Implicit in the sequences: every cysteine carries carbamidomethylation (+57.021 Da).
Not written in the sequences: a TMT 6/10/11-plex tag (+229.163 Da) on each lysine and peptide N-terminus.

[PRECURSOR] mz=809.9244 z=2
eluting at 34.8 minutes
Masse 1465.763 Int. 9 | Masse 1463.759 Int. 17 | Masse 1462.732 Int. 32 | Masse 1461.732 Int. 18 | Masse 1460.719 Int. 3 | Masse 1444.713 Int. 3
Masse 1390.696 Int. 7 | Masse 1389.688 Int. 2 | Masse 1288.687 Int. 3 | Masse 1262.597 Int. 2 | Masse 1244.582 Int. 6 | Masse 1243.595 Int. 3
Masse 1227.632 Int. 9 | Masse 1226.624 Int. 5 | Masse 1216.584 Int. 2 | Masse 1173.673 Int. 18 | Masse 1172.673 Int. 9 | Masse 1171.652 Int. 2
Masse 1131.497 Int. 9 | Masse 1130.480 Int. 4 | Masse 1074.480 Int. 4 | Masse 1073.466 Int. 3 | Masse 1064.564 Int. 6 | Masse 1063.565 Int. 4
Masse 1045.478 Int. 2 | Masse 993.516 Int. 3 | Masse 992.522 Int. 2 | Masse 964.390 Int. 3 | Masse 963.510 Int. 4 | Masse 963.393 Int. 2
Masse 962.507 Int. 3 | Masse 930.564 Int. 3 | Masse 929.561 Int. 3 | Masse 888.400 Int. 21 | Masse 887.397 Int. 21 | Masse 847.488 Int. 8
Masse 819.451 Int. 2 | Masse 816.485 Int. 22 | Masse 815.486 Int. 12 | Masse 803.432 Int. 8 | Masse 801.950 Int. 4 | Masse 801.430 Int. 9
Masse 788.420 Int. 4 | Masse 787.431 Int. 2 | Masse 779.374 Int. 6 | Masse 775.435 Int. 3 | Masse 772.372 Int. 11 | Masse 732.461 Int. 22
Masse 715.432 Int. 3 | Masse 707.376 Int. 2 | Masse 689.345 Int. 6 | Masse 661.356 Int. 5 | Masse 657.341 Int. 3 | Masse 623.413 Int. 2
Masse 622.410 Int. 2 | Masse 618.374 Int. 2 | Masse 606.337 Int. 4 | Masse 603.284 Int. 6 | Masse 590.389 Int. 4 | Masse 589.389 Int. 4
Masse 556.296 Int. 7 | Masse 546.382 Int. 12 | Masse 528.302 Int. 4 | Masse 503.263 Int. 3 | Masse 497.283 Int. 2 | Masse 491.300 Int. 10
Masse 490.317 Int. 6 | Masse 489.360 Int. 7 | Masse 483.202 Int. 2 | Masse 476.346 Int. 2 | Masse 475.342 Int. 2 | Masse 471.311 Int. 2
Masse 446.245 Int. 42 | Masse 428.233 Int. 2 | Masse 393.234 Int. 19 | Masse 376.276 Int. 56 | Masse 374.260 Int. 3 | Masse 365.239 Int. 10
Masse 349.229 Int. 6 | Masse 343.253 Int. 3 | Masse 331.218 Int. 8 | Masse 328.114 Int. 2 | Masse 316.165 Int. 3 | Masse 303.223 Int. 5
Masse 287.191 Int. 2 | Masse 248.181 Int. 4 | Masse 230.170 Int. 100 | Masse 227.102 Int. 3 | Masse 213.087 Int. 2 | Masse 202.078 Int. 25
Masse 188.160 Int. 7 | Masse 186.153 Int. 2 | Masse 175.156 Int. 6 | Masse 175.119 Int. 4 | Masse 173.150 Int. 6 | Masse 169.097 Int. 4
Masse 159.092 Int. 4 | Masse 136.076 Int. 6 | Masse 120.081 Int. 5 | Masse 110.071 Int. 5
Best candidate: YYTDDWGLK
Est. probability: 90%
PTMs: only the fixed ones
Molecular formula: C71[13C]8H113N13[15N]2O21
Calculated mass: 1617.8445 Da
Share of listed intensity explained: 42%
Bonds covered: 8 of 8
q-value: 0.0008
Measured neutral mass: 1617.834 Da
Residues the ladder does not order: none
Labelled peaks:
m/z 230.170: tag ion
m/z 376.276: y1
m/z 732.461: y4
m/z 888.400: b5 isotope
m/z 887.397: b5
m/z 393.234: b1
m/z 546.382: y3
m/z 772.372: b4
m/z 365.239: a1
m/z 847.488: y5
m/z 556.296: b2
m/z 489.360: y2
m/z 136.076: immonium Y
m/z 1226.624: y8
m/z 1063.565: y7
m/z 528.302: a2
m/z 963.510: y6 isotope
m/z 159.092: immonium W
m/z 962.507: y6
m/z 657.341: b3
m/z 715.432: y4-NH3
m/z 1073.466: b6
m/z 1243.595: b8
m/z 1045.478: a6

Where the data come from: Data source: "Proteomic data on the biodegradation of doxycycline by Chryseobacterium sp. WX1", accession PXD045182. This one is from Chryseobacterium sp. P567. Recorded for this sample: strain: WX1; material: cells; time: 24 h; medium: doxycycline degradation medium. The sample was digested using trypsin. How were the spectra acquired? On Orbitrap Exploris 480, using HCD.